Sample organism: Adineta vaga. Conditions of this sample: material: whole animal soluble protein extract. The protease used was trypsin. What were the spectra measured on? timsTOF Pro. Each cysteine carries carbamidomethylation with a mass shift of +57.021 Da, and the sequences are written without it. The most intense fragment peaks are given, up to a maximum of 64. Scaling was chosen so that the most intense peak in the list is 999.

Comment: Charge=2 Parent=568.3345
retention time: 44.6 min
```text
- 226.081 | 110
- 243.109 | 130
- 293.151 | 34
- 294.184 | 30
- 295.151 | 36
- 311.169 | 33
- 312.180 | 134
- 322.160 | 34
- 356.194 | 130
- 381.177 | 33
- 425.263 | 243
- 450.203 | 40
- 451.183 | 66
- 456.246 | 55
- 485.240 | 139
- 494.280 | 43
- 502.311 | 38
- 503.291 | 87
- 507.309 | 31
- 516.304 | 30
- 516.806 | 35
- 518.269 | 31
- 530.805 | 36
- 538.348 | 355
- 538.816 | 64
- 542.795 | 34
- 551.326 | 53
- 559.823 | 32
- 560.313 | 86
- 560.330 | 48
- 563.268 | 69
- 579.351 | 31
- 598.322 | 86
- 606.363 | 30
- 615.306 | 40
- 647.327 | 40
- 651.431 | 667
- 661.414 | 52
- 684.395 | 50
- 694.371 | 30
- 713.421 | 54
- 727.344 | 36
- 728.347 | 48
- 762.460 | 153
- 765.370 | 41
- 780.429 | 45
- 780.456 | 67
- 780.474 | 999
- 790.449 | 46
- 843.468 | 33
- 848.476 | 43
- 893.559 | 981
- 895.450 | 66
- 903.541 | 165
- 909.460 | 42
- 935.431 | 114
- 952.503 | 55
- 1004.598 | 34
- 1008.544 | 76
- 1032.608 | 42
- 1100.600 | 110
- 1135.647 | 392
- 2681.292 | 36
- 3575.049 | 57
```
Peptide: NQLEILLHR
Chance of being right: 0.99
Modified residues: none; Chemical formula: C50H86N16O14; Intensity explained: 60%; Cleavages seen: 6 of 8; Measured neutral mass: 1134.654 Da; Order not shown by the fragments: N1-Q2, H8-R9
Assignments:
ion	m/z
b2-NH3	226.081
b2	243.109
y2-NH3	295.151
y2	312.180
b3	356.194
y3	425.263
b4	485.240
y8-H2O 2+	502.311
y4	538.348
p-NH3 2+	559.823
b5	598.322
y5	651.431
y6-H2O	762.460
y6	780.474
y7	893.559
y8-NH3	1004.598